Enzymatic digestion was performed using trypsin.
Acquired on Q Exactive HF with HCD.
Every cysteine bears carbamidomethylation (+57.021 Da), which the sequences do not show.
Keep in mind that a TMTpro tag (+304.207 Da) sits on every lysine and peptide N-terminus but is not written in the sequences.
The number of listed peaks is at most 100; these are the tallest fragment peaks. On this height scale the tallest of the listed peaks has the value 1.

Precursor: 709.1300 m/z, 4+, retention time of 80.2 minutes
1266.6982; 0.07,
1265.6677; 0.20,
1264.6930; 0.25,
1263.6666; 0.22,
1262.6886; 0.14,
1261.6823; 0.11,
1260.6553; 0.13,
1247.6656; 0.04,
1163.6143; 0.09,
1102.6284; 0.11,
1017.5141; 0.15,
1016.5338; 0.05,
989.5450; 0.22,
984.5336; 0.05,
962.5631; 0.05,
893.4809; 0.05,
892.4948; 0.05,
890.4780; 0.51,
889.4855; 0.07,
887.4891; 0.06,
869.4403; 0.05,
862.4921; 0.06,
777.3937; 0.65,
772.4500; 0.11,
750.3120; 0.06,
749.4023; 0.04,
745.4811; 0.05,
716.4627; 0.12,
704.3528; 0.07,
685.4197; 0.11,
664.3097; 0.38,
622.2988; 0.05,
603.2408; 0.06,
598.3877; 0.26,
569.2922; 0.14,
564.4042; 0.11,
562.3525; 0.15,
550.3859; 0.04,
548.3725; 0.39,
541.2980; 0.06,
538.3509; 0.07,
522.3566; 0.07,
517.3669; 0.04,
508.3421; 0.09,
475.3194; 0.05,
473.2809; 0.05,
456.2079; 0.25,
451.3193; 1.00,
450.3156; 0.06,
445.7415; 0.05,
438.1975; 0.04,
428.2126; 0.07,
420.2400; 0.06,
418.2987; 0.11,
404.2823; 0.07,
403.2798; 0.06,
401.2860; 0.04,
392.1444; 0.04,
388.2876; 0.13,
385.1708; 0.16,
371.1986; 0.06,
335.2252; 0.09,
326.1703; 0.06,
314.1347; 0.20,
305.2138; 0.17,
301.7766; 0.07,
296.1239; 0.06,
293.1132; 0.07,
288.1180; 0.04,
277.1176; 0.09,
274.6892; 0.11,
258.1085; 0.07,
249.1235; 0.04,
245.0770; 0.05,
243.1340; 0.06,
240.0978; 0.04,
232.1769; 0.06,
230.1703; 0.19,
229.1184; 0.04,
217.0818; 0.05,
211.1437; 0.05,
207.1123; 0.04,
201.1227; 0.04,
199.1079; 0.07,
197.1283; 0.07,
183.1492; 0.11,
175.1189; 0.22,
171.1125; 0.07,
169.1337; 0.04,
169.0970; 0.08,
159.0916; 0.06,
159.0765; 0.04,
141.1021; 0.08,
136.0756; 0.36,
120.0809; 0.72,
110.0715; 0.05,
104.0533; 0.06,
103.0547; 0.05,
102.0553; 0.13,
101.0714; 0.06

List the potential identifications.
DEDLLVLPTDAAIFEDSSFK [very strong, 99%]

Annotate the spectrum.
m/z 451.3193: y1
m/z 120.0809: imm. F
m/z 777.3937: b4
m/z 890.4780: b5
m/z 664.3097: b3
m/z 598.3877: y2
m/z 456.2079: internal PTDAA
m/z 989.5450: b6
m/z 314.1347: internal PTD
m/z 305.2138: cleaved tag
m/z 385.1708: internal PTDA
m/z 569.2922: internal PTDAAI
m/z 102.0553: imm. E
m/z 772.4500: y4
m/z 685.4197: y3
m/z 1102.6284: b7
m/z 258.1085: internal DAA
m/z 296.1239: internal PTD-H2O
m/z 420.2400: b1
m/z 392.1444: internal FED
m/z 749.4023: a4
m/z 288.1180: internal TDA

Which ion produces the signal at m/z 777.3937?
m/z 777.3937 corresponds to b4, i.e. the first 4 residues (DEDL), charge 1+.